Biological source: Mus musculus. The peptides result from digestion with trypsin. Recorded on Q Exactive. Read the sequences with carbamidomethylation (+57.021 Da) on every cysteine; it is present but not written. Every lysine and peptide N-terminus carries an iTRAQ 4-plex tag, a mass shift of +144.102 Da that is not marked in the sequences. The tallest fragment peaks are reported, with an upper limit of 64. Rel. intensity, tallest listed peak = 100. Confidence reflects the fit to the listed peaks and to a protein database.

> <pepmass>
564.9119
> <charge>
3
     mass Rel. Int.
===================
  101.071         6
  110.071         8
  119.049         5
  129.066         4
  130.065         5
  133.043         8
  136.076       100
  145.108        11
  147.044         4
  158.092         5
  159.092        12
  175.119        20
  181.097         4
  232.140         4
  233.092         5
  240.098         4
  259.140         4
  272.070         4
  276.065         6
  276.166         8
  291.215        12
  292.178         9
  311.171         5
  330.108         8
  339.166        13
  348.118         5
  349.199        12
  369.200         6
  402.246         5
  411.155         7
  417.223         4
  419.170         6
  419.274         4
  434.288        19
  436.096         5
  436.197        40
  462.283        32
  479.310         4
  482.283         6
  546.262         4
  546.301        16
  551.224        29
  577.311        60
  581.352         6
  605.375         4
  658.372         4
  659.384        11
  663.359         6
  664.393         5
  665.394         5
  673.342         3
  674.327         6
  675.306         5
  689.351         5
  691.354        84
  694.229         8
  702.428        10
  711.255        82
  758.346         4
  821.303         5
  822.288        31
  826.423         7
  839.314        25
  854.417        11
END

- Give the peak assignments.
  175.119 (y1), 276.166 (y2), 436.197 (y3), 551.224 (y4), 711.255 (y5), 839.314 (y6), 292.178 (b1), 349.199 (b2), 462.283 (b3), 577.311 (b4), 691.354 (b5), 854.417 (b6), 158.092 (y1-NH3), 259.140 (y2-NH3), 419.170 (y3-NH3), 694.229 (y5-NH3), 821.303 (y6-H2O), 822.288 (y6-NH3), 411.155 (y6-H2O++), 673.342 (b5-H2O), 674.327 (b5-NH3), 434.288 (a3), 663.359 (a5), 826.423 (a6), 276.065 (int(CD)), 436.096 (int(CDC)), 101.071 (immonium Q), 133.043 (immonium C(cam)), 136.076 (immonium Y), 145.108 (tag ion)

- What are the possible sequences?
  FGLDNYQCDCTR
Certainty: 99%

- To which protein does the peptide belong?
  Prostaglandin G/H synthase 1 (Ptgs1, P22437), residues 52 to 63.

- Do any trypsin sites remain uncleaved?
  None were missed.

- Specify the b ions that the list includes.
  b1, b2, b3, b4, b5 and b6.

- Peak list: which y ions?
  y1, y2, y3, y4, y5 and y6.